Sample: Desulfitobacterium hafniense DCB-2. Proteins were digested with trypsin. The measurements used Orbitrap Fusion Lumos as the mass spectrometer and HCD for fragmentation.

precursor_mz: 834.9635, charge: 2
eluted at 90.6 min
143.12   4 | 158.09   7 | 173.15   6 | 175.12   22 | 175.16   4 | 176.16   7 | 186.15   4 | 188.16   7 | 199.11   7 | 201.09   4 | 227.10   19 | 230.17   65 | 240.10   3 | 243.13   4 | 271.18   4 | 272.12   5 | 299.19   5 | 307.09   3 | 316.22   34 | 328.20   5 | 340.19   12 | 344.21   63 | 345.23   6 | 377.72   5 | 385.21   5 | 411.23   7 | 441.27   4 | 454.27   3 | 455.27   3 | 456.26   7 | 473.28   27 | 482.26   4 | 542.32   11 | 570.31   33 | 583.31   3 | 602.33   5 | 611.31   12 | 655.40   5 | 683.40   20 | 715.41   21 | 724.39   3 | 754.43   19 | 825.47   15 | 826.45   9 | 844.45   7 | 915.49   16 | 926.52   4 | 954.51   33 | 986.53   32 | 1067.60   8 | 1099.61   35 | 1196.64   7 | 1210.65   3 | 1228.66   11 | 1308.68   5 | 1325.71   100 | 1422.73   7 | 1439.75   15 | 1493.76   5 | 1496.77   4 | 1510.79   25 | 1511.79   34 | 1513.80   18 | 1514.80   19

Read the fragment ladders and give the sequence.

With a charge of 2+, the precursor at m/z 834.9635 amounts to 1667.912 Da as a neutral molecule.

Reading from the C-terminal end, the y series starts at water plus a proton (19.018):
y1 175.12: +156.10 = R
y3 345.23: +170.11 = perhaps A + V, or G + L/I (order unknown)
y4 473.28: +128.05 = Q
y5 602.33: +129.05 = E
y6 715.41: +113.08 = L/I
y7 844.45: +129.04 = E
y8 915.49: +71.04 = A
y9 986.53: +71.04 = A
y10 1099.61: +113.08 = L/I
y11 1228.66: +129.05 = E
y12 1325.71: +97.05 = P
The whole peptide (MH+) lies 343.21 above the last y ion, matching N with the terminal +229.16

b series from the N-terminal end, starting value H+ (1.007):
b1 344.21: +343.20 = N with the terminal +229.16
b2 441.27: +97.06 = P
b3 570.31: +129.04 = E
b4 683.40: +113.09 = L/I
b5 754.43: +71.03 = A
b6 825.47: +71.04 = A
b7 954.51: +129.04 = E
b8 1067.60: +113.09 = L/I
b9 1196.64: +129.04 = E

Reading, N- to C-terminus: (+229.16)-NPELAAELEQ[170.11 Da]R (unresolved stretches are given as masses). I and L are not distinguished.

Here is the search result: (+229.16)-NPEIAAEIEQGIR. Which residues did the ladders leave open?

Gap 170.11 -> GI (170.106)
The whole peptide comes to 1667.905 Da, against 1667.912 measured.

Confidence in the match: 99%
Interpreted peaks: y1 175.12; y3 345.23; y4 473.28; y5 602.33; y6 715.41; y7 844.45; y8 915.49; y9 986.53; y10 1099.61; y11 1228.66; y12 1325.71; b1 344.21; b2 441.27; b3 570.31; b4 683.40; b5 754.43; b6 825.47; b7 954.51; b8 1067.60; b9 1196.64; y1-NH3 158.09; y2-NH3 271.18; y3-NH3 328.20; y4-H2O 455.27; y4-NH3 456.26; y11-H2O 1210.65; y12-NH3 1308.68; a1 316.22; a3 542.32; a4 655.40; a7 926.52; prec-NH3(2+) 826.45; int(PE-CO) 199.11; int(AE) 201.09; int(PE) 227.10; int(EI) 243.13; int(AAE) 272.12; int(PEI) 340.19; int(EIAA) 385.21; int(PEIA) 411.23; int(PEIAA) 482.26; int(PEIAAE) 611.31; cleaved tag 230.17